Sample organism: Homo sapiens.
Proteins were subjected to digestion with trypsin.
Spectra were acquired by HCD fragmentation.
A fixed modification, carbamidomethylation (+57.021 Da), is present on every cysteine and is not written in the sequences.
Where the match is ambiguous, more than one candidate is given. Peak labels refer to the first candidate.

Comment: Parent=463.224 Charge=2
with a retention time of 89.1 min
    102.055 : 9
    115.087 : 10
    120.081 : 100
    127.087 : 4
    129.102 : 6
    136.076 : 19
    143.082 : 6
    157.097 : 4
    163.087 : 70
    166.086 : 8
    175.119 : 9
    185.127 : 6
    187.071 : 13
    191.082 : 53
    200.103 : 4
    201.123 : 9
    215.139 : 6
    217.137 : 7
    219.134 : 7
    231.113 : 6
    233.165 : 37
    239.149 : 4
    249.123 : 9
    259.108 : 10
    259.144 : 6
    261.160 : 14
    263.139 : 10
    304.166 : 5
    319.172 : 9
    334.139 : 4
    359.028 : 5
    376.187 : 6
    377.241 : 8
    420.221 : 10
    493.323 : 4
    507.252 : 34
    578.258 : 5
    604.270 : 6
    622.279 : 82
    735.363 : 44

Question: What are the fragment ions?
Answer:
  175.119 y1 +R
  319.172 y3 +GS
  420.221 y4 +T
  507.252 y5 +S
  622.279 y6 +D
  735.363 y7 +L
  191.082 b1 +[Carbamyl]-F
  304.166 b2 +L
  604.270 y6-H2O
  163.087 a1
  120.081 imm. F

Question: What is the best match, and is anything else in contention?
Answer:
* [Carbamyl]-FLDSTGSR | 0.99

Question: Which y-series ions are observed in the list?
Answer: y1, y3, y4, y5, y6 and y7.

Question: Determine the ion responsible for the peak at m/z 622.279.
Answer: Assignment for m/z 622.279: y6, i.e. the last 6 residues (DSTGSR), charge 1+.

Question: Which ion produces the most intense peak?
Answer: That's imm. F at m/z 120.081, in other words the immonium ion of phenylalanine.

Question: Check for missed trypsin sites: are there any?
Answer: There are none.